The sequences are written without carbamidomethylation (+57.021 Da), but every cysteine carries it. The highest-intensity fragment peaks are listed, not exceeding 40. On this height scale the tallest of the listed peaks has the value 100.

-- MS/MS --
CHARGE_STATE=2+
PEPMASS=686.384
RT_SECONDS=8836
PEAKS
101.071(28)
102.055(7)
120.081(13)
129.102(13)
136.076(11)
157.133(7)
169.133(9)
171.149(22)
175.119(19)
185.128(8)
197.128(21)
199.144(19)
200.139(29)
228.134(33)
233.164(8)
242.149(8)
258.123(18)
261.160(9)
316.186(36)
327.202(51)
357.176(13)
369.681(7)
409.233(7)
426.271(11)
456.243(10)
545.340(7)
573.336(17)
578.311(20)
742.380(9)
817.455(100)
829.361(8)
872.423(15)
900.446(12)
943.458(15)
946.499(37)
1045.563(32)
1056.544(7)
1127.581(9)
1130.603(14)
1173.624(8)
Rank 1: VVQVEPFPTLSR
Chance of being right: 99%
Modified residues: none | Formula: C63H102N16O18 | Residues whose order the peaks leave open: P6-F7, P8-S11
Annotation: 101.07 -> immonium Q, 102.06 -> immonium E, 120.08 -> immonium F, 171.15 -> a2+, 175.12 -> y1+, 199.14 -> b2+, 200.14 -> int. VQ-CO, 228.13 -> int. VQ, 327.20 -> b3+, 357.18 -> int. QVE, 409.23 -> y7++, 426.27 -> b4+, 456.24 -> int. VQVE, 573.34 -> y5+, 578.31 -> y10-H2O++, 817.46 -> y7+, 946.50 -> y8+, 1045.56 -> y9+, 1173.62 -> y10+

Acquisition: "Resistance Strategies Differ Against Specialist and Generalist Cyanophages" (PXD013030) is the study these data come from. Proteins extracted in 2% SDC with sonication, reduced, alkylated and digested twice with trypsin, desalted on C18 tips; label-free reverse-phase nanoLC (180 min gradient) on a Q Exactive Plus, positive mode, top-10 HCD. Conditions of this sample: organism: Synechococcus; treatment: cyanophage infection. Proteolysis was carried out with trypsin. Fragmented by HCD.